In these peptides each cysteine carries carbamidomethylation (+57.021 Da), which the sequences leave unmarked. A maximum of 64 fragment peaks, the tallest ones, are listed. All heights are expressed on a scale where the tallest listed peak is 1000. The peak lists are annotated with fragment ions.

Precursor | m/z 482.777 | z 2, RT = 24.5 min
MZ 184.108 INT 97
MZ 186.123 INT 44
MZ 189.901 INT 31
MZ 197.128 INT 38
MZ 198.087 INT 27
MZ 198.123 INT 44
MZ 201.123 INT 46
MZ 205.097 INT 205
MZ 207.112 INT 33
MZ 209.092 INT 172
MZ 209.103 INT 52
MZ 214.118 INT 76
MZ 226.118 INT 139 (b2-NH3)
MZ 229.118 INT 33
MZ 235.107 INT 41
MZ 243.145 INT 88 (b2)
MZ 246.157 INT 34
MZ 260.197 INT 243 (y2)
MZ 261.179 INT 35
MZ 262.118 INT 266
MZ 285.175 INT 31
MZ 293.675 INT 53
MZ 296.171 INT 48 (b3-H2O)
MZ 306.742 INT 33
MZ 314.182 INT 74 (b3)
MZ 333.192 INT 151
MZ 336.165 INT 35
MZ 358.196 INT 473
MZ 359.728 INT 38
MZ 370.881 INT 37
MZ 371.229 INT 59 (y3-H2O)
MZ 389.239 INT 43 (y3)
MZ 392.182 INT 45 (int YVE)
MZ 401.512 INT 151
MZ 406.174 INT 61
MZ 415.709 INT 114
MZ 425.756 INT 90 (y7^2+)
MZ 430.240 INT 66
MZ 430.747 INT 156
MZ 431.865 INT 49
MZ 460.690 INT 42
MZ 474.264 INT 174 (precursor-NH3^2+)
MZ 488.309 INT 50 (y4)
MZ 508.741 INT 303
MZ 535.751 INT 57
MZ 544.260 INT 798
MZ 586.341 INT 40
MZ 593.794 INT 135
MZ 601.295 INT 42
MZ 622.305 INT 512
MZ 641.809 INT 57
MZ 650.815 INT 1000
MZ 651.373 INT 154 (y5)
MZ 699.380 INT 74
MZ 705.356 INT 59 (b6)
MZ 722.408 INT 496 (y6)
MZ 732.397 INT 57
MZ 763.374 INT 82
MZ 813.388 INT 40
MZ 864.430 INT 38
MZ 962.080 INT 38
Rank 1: NKAYVELK
Estimated probability: 99%
Elemental formula: C44H73N11O13 | Calculated mass: 963.5389 Da | Share of listed intensity explained: 23% | Cleavages seen: 6 of 7 | From protein: Prohibitin (CTHT_0057460, G0SCJ5) | Location: 263-270 | Species: Chaetomium thermophilum

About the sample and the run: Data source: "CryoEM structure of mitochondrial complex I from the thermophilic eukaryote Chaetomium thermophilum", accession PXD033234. The sample was obtained from Thermochaetoides thermophila. Purified complex I reduced with TCEP, alkylated with IAA, digested on S-Trap, C18 desalted; nanoLC on 50 cm C18 column, 45 min gradient, Orbitrap Fusion Lumos data-dependent HCD. Experimental condition: material: purified mitochondrial complex I. Protease for the digest: trypsin. Spectra were recorded on Orbitrap Fusion Lumos using HCD fragmentation.